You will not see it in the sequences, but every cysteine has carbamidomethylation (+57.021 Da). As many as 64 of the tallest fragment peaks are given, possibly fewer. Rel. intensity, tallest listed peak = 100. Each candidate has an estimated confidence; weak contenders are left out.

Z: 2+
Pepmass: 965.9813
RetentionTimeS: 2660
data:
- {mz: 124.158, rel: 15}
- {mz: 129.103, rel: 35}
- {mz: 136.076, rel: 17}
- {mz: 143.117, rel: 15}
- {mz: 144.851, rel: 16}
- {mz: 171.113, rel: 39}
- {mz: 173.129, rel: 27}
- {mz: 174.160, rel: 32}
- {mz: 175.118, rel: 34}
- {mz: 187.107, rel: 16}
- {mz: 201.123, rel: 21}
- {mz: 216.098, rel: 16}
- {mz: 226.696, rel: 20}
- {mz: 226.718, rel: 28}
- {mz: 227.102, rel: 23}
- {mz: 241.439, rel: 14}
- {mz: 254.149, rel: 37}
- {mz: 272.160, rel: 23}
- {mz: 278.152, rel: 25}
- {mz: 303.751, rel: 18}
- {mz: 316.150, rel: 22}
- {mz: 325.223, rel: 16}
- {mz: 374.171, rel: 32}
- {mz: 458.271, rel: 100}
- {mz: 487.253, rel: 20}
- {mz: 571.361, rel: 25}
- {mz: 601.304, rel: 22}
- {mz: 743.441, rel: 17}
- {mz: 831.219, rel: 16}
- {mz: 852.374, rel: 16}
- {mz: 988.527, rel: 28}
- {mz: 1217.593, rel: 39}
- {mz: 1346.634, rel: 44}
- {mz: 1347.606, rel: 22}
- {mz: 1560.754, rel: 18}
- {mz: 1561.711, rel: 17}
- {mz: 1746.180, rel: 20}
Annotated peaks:
- y1 +R, 175.118
- y4 +PVS, 458.271
- y5 +L, 571.361
- y7 +AT, 743.441
- y9 +NM, 988.527
- y12 +GGD, 1217.593
- y13 +E, 1346.634
- b2 +VA, 171.113
- b3 +T, 272.160
- b3-18, 254.149
- a2, 143.117
- internal-TV-28, 173.129
- internal-VS, 187.107
- internal-TV, 201.123
- internal-TVD, 316.150
Putative IDs: {"VATVDVEGGDNMATLPVSR": "almost certain, 99%"}
PTMs: none; Formula: C80H135N23O30S; Calculated mass: 1929.9466 Da; Precursor error: +0.8 ppm; Matched intensity: 52%; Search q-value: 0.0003; Protein: Otopetrin-like a, isoform A (OtopLa, Q9W4A6)

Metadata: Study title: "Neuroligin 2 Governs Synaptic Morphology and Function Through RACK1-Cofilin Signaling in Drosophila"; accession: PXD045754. The sample was taken from Drosophila melanogaster. Pull-down of protein complexes from Drosophila adult head lysates with GFP-Trap agarose or GST antibody plus Protein A/G agarose; trypsin digestion; LC-MS/MS on Q Exactive; searched against UniProt Drosophila proteins. Experimental condition: extract: affinity pull-down. Digestion protease: trypsin. Peptides were fragmented with HCD and the spectra were recorded on Q Exactive.